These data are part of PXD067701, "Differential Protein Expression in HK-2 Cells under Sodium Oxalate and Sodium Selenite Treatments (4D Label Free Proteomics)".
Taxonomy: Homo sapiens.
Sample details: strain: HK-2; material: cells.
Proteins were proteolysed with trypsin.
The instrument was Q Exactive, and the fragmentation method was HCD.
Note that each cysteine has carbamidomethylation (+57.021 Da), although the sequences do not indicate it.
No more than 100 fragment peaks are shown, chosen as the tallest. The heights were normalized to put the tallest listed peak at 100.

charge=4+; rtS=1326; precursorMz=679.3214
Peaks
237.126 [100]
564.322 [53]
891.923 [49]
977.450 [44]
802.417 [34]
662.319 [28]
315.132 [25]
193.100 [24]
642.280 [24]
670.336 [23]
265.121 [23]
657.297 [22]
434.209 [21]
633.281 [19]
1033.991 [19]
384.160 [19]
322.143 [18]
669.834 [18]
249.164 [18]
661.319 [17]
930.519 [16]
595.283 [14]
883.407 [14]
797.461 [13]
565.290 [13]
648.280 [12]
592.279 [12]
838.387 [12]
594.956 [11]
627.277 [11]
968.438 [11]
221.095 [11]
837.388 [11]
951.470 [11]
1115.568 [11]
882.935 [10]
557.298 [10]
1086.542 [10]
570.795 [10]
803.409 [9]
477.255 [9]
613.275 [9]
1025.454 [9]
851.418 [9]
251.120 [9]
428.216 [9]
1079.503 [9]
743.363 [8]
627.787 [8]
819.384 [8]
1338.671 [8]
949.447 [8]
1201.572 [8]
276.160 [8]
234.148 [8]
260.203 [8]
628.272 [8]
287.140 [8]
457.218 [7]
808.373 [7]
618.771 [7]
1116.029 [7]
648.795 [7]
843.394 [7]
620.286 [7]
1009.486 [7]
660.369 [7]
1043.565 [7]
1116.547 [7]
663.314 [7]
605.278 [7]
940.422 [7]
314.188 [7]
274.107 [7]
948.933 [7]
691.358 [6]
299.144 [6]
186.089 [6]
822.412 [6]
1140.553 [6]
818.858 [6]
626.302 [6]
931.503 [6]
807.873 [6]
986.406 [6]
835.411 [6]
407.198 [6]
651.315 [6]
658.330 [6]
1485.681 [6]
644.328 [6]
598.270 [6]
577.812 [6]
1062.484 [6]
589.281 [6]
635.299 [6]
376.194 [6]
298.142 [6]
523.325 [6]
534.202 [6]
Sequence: TYGYYLGNPAEFHDSSDHHTFKK
How sure: secure, 99%
Modified residues: none
Chemical formula: C124H168N32O38
Calculated monoisotopic mass: 2713.2197 Da
Precursor error: +13.5 ppm
Matched intensity: 34%
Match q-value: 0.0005
Source protein: Reticulocalbin-1 (RCN1, Q15293)
Position in protein: 144-166
Species: Homo sapiens
Measured neutral mass: 2713.256 Da
Specificity: one end was not made by the enzyme
Annotation: a2 at 237.126; b2 at 265.121; int. PAE at 298.142; b3 at 322.143; int. YGY at 384.160; y4 at 523.325; y10-H2O++ at 592.279; y15+++ at 594.956; b5 at 648.280; y12++ at 743.363; y6 at 797.461; y13++ at 807.873; y13++ 13C at 808.373; y14++ at 843.394; y15-NH3++ at 883.407; y15++ at 891.923; y16-NH3++ at 940.422; y16++ at 948.933; y17-H2O++ at 968.438; y17++ at 977.450; y18++ at 1033.991; y9 at 1086.542; y10 at 1201.572; y12 at 1485.681